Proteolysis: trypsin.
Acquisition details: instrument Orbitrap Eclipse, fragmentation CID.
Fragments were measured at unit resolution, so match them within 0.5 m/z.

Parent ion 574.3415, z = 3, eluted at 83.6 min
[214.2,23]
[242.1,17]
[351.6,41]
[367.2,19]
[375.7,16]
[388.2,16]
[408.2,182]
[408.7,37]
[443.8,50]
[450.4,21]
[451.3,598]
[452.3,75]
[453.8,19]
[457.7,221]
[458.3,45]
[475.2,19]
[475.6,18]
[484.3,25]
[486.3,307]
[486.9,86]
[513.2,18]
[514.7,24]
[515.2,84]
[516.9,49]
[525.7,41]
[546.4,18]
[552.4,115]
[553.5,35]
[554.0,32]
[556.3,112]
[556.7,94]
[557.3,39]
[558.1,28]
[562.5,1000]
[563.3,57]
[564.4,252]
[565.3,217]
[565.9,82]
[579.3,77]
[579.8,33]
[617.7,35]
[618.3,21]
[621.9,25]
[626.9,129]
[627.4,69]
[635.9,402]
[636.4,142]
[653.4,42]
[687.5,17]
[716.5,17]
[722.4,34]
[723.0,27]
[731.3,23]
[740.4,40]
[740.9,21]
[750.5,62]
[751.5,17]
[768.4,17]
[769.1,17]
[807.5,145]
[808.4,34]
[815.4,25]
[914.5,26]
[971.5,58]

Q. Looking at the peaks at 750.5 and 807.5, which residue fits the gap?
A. Observed difference: 57.0. Matching residue: glycine (G). Residue mass: 57.0.

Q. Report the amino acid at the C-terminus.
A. It is lysine (K).

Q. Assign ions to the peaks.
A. 408.2 = b4²⁺, 451.3 = y1, 452.3 = y1 iso1, 457.7 = b5²⁺, 486.3 = b6²⁺, 556.3 = b2-NH3, 564.4 = y2, 565.9 = y7-H2O²⁺, 579.3 = b7²⁺, 626.9 = b8-H2O²⁺, 635.9 = b8²⁺, 750.5 = y3, 751.5 = y3 iso1, 807.5 = y4, 808.4 = y4 iso1, 815.4 = b4, 914.5 = b5, 971.5 = b6

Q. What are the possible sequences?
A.
1. (tmtpro)-HMELVGWLK(tmtpro) - very high

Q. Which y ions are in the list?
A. y1, y2, y3 and y4.